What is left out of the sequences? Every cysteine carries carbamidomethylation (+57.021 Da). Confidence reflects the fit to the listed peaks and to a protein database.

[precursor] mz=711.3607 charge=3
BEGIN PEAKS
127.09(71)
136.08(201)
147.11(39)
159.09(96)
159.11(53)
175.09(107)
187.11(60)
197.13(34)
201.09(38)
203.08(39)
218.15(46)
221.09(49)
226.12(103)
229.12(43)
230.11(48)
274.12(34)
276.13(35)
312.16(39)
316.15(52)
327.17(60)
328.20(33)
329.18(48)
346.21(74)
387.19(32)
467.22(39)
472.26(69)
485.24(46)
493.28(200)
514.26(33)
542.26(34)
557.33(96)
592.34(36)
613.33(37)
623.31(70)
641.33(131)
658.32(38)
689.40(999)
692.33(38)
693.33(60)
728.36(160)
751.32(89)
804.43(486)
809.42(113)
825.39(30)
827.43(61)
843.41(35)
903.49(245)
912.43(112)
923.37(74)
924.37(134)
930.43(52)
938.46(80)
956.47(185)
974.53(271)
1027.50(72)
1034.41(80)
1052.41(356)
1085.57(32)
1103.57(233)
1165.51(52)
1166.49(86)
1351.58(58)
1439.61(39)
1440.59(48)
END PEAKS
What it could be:
* AMPQTGTGVSVEAVDPVFQAK | very strong
Formula: C93H150N24O31S; Mass error: -0.8 ppm; Share of listed intensity explained: 59%; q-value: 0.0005; Protein match: 26S proteasome non-ATPase regulatory subunit 14 (LOC118281829, A0A2H1VXS1); Protein positions: 75-95; Observed mass: 2131.060 Da; Termini: one end was not made by the enzyme
Peak annotations:
y_1	147.11
y_2	218.15
y_3	346.21
y_4	493.28
y_5	592.34
y_6	689.40
y_7	804.43
y_8	903.49
y_9	974.53
y_10	1103.57
b_2	203.08
b_9	843.41
b_10	930.43
y_3-H2O	328.20
y_3-NH3	329.18
y_10-H2O	1085.57
b_9-H2O	825.39
b_10-H2O	912.43
a_2	175.09
internal VS-CO	159.11
internal VS	187.11
internal PV	197.13
internal EA	201.09
internal PQ	226.12
internal VE	229.12
internal QT	230.11
internal FQ	276.13
internal VDP	312.16
internal SVE	316.15
internal PQT	327.17
internal SVEA	387.19
internal PVFQ	472.26
internal PQTGT	485.24
internal PQTGTG	542.26

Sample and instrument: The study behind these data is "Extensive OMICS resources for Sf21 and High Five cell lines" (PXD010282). The study's record names Spodoptera frugiperda and Trichoplusia ni. Proteins were digested with trypsin. Fragment m/z values are singly charged equivalents where a charge could be assigned, and as recorded otherwise.